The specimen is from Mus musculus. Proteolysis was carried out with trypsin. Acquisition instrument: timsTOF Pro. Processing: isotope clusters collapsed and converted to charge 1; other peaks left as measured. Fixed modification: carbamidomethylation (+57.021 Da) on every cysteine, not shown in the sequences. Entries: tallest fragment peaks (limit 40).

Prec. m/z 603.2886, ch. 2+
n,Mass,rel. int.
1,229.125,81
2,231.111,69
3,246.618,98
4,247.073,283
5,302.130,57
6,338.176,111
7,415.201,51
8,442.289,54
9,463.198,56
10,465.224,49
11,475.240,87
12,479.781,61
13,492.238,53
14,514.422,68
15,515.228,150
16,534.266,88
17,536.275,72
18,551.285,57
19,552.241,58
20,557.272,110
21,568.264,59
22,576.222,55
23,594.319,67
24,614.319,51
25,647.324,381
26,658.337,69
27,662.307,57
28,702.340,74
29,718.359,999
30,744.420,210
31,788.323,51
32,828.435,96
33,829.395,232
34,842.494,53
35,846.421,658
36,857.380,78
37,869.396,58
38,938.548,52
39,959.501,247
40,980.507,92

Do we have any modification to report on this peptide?
The answer is no.

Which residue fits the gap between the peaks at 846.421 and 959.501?
Spacing 113.080 -> leucine or isoleucine (L/I), residue mass 113.084.

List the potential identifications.
DMLQAATHYR
Assignment confidence: 99%

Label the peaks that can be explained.
b2 (247.073); y2 (338.176); y7-NH3 2+ (415.201); y3 (475.240); y5 (647.324); y6 (718.359); y7-NH3 (829.395); y7 (846.421); y8 (959.501)